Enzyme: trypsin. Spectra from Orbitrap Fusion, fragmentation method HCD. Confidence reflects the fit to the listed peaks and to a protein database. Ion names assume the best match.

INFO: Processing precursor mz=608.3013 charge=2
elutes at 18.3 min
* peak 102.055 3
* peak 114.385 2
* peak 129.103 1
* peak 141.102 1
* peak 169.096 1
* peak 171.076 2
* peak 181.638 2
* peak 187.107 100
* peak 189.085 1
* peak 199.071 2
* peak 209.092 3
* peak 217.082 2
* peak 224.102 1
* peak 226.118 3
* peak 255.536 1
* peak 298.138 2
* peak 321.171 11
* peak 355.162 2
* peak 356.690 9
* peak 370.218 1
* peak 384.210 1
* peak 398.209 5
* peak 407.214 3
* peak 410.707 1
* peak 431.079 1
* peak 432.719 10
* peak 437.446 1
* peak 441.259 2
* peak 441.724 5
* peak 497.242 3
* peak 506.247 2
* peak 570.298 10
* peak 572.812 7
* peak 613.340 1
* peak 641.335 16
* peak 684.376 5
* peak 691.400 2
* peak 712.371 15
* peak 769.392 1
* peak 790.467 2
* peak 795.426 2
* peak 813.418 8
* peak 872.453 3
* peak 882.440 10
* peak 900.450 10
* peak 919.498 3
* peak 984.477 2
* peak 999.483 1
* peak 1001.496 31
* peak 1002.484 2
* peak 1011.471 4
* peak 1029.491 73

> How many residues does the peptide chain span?
A total of 13 residues.

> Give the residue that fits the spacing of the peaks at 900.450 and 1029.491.
The match is glutamate (E): gap 129.041, residue mass 129.043.

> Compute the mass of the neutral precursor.
1214.588 Da, from (m/z − 1.00728) × 2.

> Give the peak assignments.
187.107  y2
370.218  b4
441.259  b5
570.298  b6
641.335  b7
321.171  b7^2+
712.371  b8
356.690  b8^2+
813.418  b9
407.214  b9^2+
900.450  b10
1029.491  b11
169.096  y2-H2O
298.138  y3-H2O
398.209  b9-H2O^2+
882.440  b10-H2O
441.724  b10-H2O^2+
506.247  b11-H2O^2+
613.340  a7
684.376  a8
872.453  a10
1001.496  a11
171.076  internal-TS-H2O
189.085  internal-TS
199.071  internal-SE-H2O
217.082  internal-SE
102.055  E immonium

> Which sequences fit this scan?
RAAAAEAATSEPA
ID confidence: 99%

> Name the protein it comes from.
Large ribosomal subunit protein uL15c (RPL15, P25873), residues 262 to 274; it is shared, with other genes numbering 1.

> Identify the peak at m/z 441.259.
The peak at m/z 441.259 is assigned to b5, which represents the first 5 residues (RAAAA), charge 1+.

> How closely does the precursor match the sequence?
The calculated value is m/z 608.3018, and the resulting error is -0.9 ppm.